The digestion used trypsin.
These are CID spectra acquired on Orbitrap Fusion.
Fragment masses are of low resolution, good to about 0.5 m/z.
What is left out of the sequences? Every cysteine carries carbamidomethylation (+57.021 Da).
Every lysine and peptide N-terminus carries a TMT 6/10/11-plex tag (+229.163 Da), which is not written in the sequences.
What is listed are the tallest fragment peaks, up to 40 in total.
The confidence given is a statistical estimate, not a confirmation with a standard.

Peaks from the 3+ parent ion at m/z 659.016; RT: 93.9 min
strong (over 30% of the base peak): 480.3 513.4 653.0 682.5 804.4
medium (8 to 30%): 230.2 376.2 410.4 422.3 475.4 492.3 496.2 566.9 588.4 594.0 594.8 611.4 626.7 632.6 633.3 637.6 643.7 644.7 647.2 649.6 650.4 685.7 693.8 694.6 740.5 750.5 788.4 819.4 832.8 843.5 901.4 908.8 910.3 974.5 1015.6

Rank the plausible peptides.
FDVHDVTLHADAIHR
Assignment confidence: 99%
Alternatives: nothing close

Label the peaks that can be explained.
496.2 [y4] | 611.4 [y5] | 819.4 [y7] | 410.4 [y7++] | 566.9 [y10++] | 492.3 [b2] | 843.5 [b5] | 422.3 [b5++] | 740.5 [b11++] | 832.8 [b13++] | 513.4 [b7-H2O++] | 682.5 [y6 or b10++] | 653.0 [precursor-H2O+++]

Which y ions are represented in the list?
y4, y5, y7 and y10.